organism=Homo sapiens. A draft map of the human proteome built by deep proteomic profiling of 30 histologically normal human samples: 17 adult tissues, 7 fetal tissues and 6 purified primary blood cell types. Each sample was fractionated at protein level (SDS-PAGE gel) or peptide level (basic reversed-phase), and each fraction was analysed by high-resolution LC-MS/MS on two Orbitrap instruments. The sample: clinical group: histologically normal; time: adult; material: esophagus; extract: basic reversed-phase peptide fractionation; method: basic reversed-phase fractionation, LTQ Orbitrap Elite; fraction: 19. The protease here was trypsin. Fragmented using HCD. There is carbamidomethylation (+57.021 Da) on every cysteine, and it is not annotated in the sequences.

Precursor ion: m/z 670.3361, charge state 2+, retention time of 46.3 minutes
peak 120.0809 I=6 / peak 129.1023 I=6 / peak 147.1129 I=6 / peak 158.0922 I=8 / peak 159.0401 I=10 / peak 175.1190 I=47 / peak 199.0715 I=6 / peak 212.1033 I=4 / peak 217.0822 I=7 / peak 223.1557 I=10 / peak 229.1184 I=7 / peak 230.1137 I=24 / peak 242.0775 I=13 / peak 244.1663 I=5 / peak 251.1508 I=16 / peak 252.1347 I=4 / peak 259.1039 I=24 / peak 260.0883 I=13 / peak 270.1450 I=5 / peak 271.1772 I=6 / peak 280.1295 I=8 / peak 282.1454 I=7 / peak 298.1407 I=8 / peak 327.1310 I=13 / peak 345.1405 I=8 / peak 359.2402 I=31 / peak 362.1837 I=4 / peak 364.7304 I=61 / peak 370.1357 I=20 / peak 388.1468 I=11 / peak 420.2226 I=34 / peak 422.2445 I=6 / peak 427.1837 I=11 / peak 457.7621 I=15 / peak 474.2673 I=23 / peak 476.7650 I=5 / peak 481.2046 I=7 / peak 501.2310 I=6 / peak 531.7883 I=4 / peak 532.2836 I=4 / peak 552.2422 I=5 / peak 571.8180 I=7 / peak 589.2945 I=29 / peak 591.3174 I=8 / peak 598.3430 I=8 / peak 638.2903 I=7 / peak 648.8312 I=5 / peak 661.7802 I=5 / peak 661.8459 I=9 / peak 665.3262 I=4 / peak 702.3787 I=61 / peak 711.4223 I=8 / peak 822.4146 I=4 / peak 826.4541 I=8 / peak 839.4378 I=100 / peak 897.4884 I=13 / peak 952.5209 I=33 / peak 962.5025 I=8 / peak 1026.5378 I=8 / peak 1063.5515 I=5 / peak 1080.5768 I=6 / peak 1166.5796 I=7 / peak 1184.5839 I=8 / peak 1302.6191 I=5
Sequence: [Carbamyl]-DTQLHLDDALR [less likely, 35%]; or [Carbamyl]-DTQIHLDDALR [less likely, 30%]; or [Carbamyl]-DTQLHLDDAIR [less likely, 30%]
The sequence fits with Ile and with Leu.
Measured neutral mass: 1338.658 Da
Annotation, assuming the first:
158.0922,y1-NH3
159.0401,b1
175.1190,y1
212.1033,internal-TQ-H2O
223.1557,internal-LH-CO
229.1184,internal-LD
230.1137,internal-TQ
242.0775,b2-H2O
251.1508,internal-LH
260.0883,b2
271.1772,y2-NH3
359.2402,y3
370.1357,b3-H2O
388.1468,b3
420.2226,y7++
474.2673,y4
476.7650,y8++
481.2046,internal-HLDD
501.2310,b4
531.7883,y9-H2O++
532.2836,y9-NH3++
589.2945,y5
591.3174,y10++
638.2903,b5
702.3787,y6
822.4146,y7-NH3
839.4378,y7
952.5209,y8
1063.5515,y9-NH3
1080.5768,y9